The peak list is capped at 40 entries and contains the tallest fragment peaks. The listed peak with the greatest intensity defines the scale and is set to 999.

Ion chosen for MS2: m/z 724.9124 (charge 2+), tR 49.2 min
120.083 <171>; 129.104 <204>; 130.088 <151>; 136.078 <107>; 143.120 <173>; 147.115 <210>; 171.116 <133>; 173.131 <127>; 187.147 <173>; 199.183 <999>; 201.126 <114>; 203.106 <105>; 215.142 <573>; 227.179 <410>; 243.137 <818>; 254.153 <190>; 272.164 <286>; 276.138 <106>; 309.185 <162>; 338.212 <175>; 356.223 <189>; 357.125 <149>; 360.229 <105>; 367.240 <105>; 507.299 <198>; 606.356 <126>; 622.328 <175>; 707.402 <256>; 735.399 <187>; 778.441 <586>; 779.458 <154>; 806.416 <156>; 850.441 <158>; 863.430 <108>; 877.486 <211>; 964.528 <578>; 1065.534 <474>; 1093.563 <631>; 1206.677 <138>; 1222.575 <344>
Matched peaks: y1-H2O at 129.104, y1-NH3 at 130.088, int VA-CO at 143.120, y1 at 147.115, int VA at 171.116, int LI-CO at 199.183, a2 at 215.142, int LI at 227.179, b2 at 243.137, int VAT-H2O at 254.153, int VAT at 272.164, b3-H2O at 338.212, b3 at 356.223, y6 at 606.356, y7 at 707.402, y8 at 778.441, y12 at 1206.677
Match: ELIESVATSTGLTK
Probability: 0.90
Not ruled out: none found
Calculated monoisotopic mass: 1447.7770 Da | Mass error: +22.9 ppm | Share of listed intensity explained: 54% | Bonds covered: 6 of 13 | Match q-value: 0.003 | Neutral mass: 1447.810 Da | Specificity: one end was not made by the enzyme

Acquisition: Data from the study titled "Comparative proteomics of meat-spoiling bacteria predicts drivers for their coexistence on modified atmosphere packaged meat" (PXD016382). Experimental condition: material: bacterial cells; medium: meat simulation medium; time: exponential growth phase. Digest: trypsin. Instrument: Q Exactive HF-X, HCD.